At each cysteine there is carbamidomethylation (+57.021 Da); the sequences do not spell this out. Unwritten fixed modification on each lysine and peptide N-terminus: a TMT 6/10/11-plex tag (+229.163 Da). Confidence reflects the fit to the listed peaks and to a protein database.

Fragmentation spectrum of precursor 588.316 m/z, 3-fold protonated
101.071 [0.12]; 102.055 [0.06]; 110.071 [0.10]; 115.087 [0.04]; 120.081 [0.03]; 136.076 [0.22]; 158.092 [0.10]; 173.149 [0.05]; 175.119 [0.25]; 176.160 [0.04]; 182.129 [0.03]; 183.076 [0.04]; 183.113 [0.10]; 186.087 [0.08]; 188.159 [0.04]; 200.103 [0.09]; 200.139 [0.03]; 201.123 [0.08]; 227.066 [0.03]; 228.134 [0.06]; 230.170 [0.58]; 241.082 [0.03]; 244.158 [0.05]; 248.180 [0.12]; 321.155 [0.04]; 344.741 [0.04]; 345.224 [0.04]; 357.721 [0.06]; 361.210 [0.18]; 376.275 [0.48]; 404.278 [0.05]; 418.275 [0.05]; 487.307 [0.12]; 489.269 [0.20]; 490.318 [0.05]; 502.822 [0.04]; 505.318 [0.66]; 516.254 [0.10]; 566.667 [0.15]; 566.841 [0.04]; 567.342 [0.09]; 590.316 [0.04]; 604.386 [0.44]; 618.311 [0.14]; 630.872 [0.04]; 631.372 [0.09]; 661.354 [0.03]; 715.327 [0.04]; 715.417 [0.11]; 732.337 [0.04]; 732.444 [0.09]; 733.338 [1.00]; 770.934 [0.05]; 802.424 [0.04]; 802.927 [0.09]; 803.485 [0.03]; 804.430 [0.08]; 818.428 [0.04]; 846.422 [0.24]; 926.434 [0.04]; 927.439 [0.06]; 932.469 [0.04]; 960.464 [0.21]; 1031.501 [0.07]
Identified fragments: y1+ +K 376.28; y2+ +E 505.32; y3+ +V 604.39; y4+ +Q 732.44; y5+ +A 803.49; b1+ +M 361.21; b2+ +Q 489.27; b3+ +E 618.31; b4+ +D 733.34; b5+ +L 846.42; b6+ +N 960.46; b7+ +A 1031.50; y2-H2O+ 487.31; y2-H2O++ 244.16; y4-NH3+ 715.42; y4-H2O++ 357.72; b4-H2O+ 715.33; a3+ 590.32; a5+ 818.43; a6+ 932.47; internal-NA-CO 158.09; internal-NA 186.09; internal-AQ 200.10; internal-LN-CO 200.14; internal-LN 228.13; Imm-Q 101.07; Imm-E 102.06; intact tag 230.17
ID: MQEDLNAQVEK
Posterior probability: 0.99
Also possible: none in contention
Formula: C69[13C]8H129N17[15N]2O25S | Monoisotopic mass: 1761.9337 Da | Explained intensity: 69%

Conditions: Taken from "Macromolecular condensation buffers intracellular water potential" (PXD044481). Species sampled: Mus musculus. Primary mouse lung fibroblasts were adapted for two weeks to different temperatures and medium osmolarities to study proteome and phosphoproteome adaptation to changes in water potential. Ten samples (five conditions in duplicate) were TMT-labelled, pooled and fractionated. Sample conditions: material: primary lung fibroblasts; tmt channels: control, hypoosmotic, hyperosmotic, low temperature, high temperature (duplicates) mixed in one run. enzyme=trypsin. How were the spectra acquired? On Q Exactive, using HCD.